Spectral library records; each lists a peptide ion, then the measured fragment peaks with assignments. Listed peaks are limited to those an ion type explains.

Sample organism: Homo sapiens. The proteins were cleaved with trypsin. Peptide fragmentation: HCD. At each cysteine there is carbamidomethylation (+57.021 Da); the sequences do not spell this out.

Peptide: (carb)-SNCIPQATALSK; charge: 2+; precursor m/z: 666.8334
101.071	4	immonium Q
129.102	10	y1-H2O
130.086	6	y1-NH3
133.043	5	immonium C(cam)
147.113	9	y1
173.092	4	int(AT)
226.119	5	int(PQ)
227.077	4	b2-H2O
234.145	4	y2
245.089	4	b2
275.080	4	int(NC)
297.156	5	int(PQA)
405.118	13	b3
408.235	4	y8^2+
418.266	4	y4
469.240	3	int(PQATA)
519.313	4	y5
582.326	8	int(PQATAL)
590.355	5	y6
797.452	5	y8-H2O
815.462	100	y8
928.548	10	y9
Certainty: firm

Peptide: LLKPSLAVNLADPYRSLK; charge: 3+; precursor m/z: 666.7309
147.113	9	y1
185.129	8	int(LA)
199.180	19	a2
242.186	8	y2-H2O
298.175	7	int(PSL)
369.214	14	int(PSLA)
382.226	26	y6^2+
468.283	7	int(PSLAV)
591.343	9	y16^3+
591.674	13	y16^3+ iso1
723.476	11	b7
763.446	100	y6
822.453	77	y15^2+
878.474	28	y7
886.507	14	y16^2+
936.585	17	b9
949.511	29	y8
1062.597	10	y9
1176.635	23	y10
1275.703	12	y11
Certainty: firm